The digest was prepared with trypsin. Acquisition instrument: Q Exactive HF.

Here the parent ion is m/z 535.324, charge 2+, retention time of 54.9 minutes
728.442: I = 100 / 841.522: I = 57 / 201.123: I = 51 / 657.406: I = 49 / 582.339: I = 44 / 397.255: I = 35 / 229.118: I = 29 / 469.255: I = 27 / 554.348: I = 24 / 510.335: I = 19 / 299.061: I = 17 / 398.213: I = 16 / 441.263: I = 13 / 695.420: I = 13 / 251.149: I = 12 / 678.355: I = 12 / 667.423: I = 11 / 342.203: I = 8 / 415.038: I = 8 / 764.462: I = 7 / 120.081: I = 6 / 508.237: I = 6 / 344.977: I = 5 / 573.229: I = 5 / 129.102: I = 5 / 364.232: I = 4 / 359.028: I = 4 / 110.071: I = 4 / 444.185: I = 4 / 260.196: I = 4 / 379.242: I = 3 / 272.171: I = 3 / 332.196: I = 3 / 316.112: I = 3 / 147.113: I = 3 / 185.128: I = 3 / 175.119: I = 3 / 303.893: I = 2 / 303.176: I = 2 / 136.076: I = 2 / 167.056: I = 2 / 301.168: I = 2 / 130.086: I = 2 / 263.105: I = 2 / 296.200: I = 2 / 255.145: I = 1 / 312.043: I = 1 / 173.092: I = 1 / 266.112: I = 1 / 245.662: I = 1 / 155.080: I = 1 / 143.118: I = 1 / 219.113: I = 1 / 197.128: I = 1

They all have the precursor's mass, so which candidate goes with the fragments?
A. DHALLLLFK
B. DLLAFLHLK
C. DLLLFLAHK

Final answer: B, DLLAFLHLK.

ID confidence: very high
Ion assignments:
728.442	y6
841.522	y7
201.123	a2
657.406	y5
397.255	y3
229.118	b2
469.255	internal-AFLH
510.335	y4
251.149	internal-LH
342.203	b3
120.081	F immonium
129.102	y1-H2O
364.232	internal-LHL
110.071	H immonium
260.196	y2
379.242	y3-H2O
332.196	internal-LAF
147.113	y1
185.128	internal-LA
130.086	y1-NH3
219.113	internal-AF